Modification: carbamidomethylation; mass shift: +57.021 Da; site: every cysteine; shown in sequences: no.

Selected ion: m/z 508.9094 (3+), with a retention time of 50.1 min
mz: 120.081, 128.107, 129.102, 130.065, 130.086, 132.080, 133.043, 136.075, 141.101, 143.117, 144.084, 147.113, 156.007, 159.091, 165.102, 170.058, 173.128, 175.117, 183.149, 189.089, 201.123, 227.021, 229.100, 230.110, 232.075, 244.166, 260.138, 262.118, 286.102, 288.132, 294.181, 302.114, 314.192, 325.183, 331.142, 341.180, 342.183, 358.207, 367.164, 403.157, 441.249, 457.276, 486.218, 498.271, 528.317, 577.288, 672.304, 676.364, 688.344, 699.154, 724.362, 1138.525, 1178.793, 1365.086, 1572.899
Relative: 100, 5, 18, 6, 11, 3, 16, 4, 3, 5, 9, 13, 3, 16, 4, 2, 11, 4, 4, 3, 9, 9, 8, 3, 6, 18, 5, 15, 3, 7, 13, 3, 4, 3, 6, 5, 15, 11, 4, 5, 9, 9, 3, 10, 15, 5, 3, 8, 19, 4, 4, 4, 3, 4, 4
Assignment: VTWDSTFCAVNPK, firm
Mods: only the fixed ones
Mass error: -1.0 ppm
Matched intensity: 62%
Bonds covered: 8 of 12
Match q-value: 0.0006
Neutral mass: 1523.706 Da
Residues whose order the peaks leave open: V1-T2, D4-F7
Interpreted peaks: {"147.113": "y1+", "244.166": "y2+", "358.207": "y3+", "457.276": "y4+", "528.317": "y5+", "688.344": "y6+", "1138.525": "y10+", "201.123": "b2+", "129.102": "y1-H2O+", "130.086": "y1-NH3+", "341.180": "y3-NH3+", "672.304": "b6-H2O+", "173.128": "a2+", "232.075": "int. CA", "260.138": "int. TW-CO", "288.132": "int. TW", "302.114": "int. WD", "331.142": "int. CAV", "403.157": "int. TWD", "120.081": "F immonium", "133.043": "C(cam) immonium", "159.091": "W immonium"}

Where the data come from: This sample is of Homo sapiens origin. Recorded for this sample: strain: HepG2-NTCP-K7; material: cell extract; time: 5 min; extract: streptavidin bead pull-down, urea elution. The peptides come from proteins digested with trypsin. Instrument: Orbitrap Exploris 480, HCD.